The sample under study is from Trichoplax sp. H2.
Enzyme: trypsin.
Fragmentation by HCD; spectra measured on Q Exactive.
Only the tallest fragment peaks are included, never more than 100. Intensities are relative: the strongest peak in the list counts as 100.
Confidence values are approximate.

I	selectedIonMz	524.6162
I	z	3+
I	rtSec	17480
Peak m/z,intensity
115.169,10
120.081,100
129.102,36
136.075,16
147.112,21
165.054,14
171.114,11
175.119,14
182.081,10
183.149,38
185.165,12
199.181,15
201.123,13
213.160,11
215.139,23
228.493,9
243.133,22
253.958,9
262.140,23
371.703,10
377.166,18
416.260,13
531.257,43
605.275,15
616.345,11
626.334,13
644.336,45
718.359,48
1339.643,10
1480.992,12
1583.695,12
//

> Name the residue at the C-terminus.
Lysine, written K.

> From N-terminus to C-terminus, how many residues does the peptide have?
The peptide has 14 residues.

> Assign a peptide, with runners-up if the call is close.
TPFGQLPILEVDDK
Certainty: firm, 99%
Runners-up: none

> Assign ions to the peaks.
{"120.081": "F immonium", "129.102": "y1-H2O", "147.112": "y1", "171.114": "a2", "215.139": "int. LE-CO", "243.133": "int. LE", "262.140": "y2", "377.166": "y3", "531.257": "b5", "605.275": "y5", "616.345": "a6", "626.334": "b6-H2O", "644.336": "b6", "718.359": "y6"}

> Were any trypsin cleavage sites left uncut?
There are none.

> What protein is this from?
Uncharacterized protein (TRIADDRAFT_37628, B3RW70, Trichoplax adhaerens), residues 48 to 61.

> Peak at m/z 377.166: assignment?
m/z 377.166: y3, the last 3 residues (DDK), charge 1+.